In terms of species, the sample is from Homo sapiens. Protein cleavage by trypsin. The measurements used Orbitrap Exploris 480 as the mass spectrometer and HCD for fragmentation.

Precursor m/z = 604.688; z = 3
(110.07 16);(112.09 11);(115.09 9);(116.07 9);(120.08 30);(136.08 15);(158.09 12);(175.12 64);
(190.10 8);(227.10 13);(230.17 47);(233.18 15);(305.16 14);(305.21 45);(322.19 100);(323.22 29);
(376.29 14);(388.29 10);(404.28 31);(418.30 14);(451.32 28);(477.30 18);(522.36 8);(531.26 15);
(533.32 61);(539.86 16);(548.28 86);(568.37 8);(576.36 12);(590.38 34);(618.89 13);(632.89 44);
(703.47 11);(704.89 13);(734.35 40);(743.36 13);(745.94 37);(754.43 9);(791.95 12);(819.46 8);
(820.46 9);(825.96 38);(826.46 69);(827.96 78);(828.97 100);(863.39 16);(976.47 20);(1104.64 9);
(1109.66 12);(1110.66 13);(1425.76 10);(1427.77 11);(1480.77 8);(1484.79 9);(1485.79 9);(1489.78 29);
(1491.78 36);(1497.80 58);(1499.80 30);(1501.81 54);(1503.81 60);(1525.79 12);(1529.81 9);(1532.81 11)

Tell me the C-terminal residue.
R, that is, arginine.

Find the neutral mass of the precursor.
The neutral mass is 1811.042 Da, from (m/z − 1.00728) × 3.

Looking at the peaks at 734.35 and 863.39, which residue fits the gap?
Here the gap is 129.04, a match for glutamate (E) with its residue mass of 129.04.

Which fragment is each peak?
175.12  y1 +R
322.19  y2 +F
548.28  y4 +PE
734.35  y6 +GE
863.39  y7 +E
976.47  y8 +I
704.89  y9^2+ +K(+304.21)
404.28  b1 +(+304.21)-V
539.86  b4^2+ +K(+304.21)IE
568.37  b5^2+ +G
632.89  b6^2+ +E
745.94  b8^2+ +PE
158.09  y1-NH3
305.16  y2-NH3
531.26  y4-NH3
376.29  a1
112.09  immonium R-NH3
120.08  immonium F
305.21  intact tag

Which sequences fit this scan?
(+304.21)-VK(+304.21)IEGEPEFR
Reliability: near certain, 99%

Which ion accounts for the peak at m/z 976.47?
It is y8 at m/z 976.47: the last 8 residues (IEGEPEFR), charge 1+.

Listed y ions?
y1, y2, y4, y6, y7, y8 and y9.

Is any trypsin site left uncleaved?
The chain stayed uncut after K2, which makes 1.